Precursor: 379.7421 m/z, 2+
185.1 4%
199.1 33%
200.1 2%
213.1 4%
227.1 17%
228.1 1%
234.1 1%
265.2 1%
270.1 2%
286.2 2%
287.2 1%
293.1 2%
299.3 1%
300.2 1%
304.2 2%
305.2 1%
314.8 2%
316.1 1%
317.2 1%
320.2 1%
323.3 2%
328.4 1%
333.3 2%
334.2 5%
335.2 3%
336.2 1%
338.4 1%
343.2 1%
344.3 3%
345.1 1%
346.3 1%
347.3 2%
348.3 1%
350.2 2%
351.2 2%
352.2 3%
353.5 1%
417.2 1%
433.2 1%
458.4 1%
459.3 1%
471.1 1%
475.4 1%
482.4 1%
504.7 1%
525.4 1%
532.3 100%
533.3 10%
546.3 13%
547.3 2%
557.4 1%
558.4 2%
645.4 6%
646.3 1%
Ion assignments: 199.1 = a2, 227.1 = b2, 347.3 = y3, 532.3 = y5, 533.3 = y5 13C, 645.4 = y6, 646.3 = y6 13C
Hits:
1. LIGQLSK	secure
PTMs: none | Elemental formula: C34H63N9O10 | Calculated monoisotopic mass: 757.4698 Da | Precursor mass error: -0.2 ppm | Cleavages seen: 3 of 6 | From protein: ATP-dependent 6-phosphofructokinase (pfk, Q4E657) | Order not shown by the fragments: G3-Q4, L5-K7

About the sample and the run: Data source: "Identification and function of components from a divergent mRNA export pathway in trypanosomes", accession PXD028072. The sample comes from Trypanosoma cruzi Dm28c. Recorded for this sample: strain: Dm28c; genotype: wild type. Digestion protease: trypsin. Instrument: LTQ Orbitrap XL ETD. MS2 resolution: low (0.5 m/z tolerance).